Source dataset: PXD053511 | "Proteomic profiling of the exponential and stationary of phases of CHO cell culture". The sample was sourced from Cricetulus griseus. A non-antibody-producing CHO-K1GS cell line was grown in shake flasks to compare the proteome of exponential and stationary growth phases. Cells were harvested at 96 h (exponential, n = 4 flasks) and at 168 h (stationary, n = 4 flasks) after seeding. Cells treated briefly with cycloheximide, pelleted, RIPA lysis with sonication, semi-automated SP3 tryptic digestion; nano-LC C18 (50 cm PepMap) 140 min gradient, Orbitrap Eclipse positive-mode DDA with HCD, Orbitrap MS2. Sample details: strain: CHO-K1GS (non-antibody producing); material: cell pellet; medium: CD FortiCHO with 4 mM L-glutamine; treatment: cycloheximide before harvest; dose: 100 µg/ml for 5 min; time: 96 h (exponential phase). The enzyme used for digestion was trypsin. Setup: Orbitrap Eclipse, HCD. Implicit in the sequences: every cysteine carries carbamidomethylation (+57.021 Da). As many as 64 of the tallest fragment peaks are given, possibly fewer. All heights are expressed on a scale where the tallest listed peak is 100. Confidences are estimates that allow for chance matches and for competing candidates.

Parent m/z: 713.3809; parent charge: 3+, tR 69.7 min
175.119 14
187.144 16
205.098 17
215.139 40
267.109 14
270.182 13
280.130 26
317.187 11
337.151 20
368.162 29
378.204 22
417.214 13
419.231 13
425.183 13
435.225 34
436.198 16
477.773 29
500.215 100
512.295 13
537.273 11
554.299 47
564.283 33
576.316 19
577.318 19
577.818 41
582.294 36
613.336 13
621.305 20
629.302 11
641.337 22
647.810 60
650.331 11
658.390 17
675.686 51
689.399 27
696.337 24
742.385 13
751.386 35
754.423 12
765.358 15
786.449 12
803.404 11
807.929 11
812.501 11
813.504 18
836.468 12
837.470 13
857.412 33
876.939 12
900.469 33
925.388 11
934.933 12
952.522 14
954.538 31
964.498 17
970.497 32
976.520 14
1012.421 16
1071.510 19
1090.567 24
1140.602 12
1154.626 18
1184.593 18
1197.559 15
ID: LPQGQLPEGELPAQAAAGAGIK plus a sodium ion in place of a proton (+21.982 Da), site not determined
Confidence: low
Could also be: nothing close
Peaks accounted for:
175.119 14 n/a
187.144 16 n/a
205.098 17 n/a
215.139 40 n/a
267.109 14 n/a
270.182 13 n/a
280.130 26 n/a
317.187 11 n/a
337.151 20 n/a
368.162 29 n/a
378.204 22 n/a
417.214 13 n/a
419.231 13 n/a
425.183 13 n/a
435.225 34 n/a
436.198 16 n/a
477.773 29 y11++
500.215 100 n/a
512.295 13 n/a
537.273 11 n/a
554.299 47 n/a
564.283 33 n/a
576.316 19 n/a
577.318 19 n/a
577.818 41 n/a
582.294 36 n/a
613.336 13 n/a
621.305 20 n/a
629.302 11 n/a
641.337 22 n/a
647.810 60 n/a
650.331 11 n/a
658.390 17 y8+
675.686 51 y21+++
689.399 27 n/a
696.337 24 n/a
742.385 13 y16-H2O++
751.386 35 y16++
754.423 12 n/a
765.358 15 n/a
786.449 12 y9+
803.404 11 n/a
807.929 11 y17++
812.501 11 n/a
813.504 18 n/a
836.468 12 n/a
837.470 13 n/a
857.412 33 n/a
876.939 12 n/a
900.469 33 y19++
925.388 11 n/a
934.933 12 n/a
952.522 14 n/a
954.538 31 y11+
964.498 17 y20++
970.497 32 n/a
976.520 14 n/a
1012.421 16 n/a
1071.510 19 b10+
1090.567 24 n/a
1140.602 12 n/a
1154.626 18 n/a
1184.593 18 b11+
1197.559 15 n/a